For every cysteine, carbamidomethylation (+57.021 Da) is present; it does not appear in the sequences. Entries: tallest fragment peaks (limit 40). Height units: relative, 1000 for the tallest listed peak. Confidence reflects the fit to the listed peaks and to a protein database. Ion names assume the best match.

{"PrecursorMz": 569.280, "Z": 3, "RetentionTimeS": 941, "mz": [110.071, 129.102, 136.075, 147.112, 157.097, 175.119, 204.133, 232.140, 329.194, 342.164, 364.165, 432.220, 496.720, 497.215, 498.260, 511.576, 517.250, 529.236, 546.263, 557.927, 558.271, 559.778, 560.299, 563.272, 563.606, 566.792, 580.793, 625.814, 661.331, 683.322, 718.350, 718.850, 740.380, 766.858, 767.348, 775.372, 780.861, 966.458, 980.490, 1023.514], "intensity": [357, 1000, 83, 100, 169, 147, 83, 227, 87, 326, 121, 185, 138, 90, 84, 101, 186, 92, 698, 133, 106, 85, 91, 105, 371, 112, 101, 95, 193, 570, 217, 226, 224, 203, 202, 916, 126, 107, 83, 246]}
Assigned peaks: 175.119 is y1, 232.140 is y2, 432.220 is y4, 546.263 is y5, 683.322 is y6, 342.164 is y6^2, 966.458 is y8, 625.814 is y10^2, 661.331 is y11^2, 718.350 is y12^2, 775.372 is y13^2, 517.250 is y13^3, 157.097 is b2, 740.380 is b7, 1023.514 is b9, 580.793 is b10^2, 529.236 is y5-NH3, 766.858 is y13-NH3^2, 129.102 is a2, 563.272 is precursor-H2O^3, 563.606 is precursor-NH3^3, 110.071 is imm(H), 718.850 is y12^2 isotope
Match: GVNNARQPWHNAEGR [confident]
Modifications: none; Observed mass: 1704.818 Da

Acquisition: Recorded for this sample: run type: standard. Precursor fragmentation: HCD. The sample consists of synthetic peptides.